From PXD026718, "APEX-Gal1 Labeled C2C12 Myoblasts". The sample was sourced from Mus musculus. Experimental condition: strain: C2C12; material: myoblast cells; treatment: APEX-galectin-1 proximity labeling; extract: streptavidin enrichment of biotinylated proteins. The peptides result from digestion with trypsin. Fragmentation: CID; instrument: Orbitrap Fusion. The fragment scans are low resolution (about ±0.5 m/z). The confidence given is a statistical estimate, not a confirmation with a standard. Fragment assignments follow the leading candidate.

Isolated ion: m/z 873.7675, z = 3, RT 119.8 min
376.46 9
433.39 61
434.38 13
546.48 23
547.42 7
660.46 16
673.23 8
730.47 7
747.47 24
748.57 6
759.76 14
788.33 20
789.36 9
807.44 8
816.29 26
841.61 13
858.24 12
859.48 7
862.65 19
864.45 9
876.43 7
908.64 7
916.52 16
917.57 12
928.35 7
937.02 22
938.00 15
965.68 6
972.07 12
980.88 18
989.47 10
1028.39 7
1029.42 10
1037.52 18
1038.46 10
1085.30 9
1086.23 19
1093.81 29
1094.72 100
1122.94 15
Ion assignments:
* 433.39 = y2 +GK[TMT6plex]
* 546.48 = y3 +L
* 660.46 = y4 +N
* 747.47 = y5 +S
* 876.43 = y6 +E
* 989.47 = y7 +L
* 916.52 = y14 2+
* 673.23 = b6
* 788.33 = b7 +D
* 759.76 = b13 2+
* 816.29 = b14 2+ +L
* 937.02 = b16 2+ +LE
* 980.88 = b17 2+ +S
* 1037.52 = b18 2+ +N
* 1122.94 = b20 2+ +LG
* 730.47 = y5-NH3
* 1028.39 = b18-H2O 2+
* 434.38 = y2 M+1
* 547.42 = y3 M+1
* 748.57 = y5 M+1
* 789.36 = b7 M+1
Candidate peptides:
1. SHYADVDPENQNFLLESNLGK[TMT6plex]	99%
Modifications: a TMT 6/10/11-plex tag on K21 | Molecular formula: C112[13C]4H176N29[15N]O39 | Calculated mass: 2618.2816 Da | Mass error: -0.3 ppm | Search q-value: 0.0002 | Protein's organism: Mus musculus | Observed mass: 2618.281 Da | Order not shown by the fragments: S1-V6, P8-F13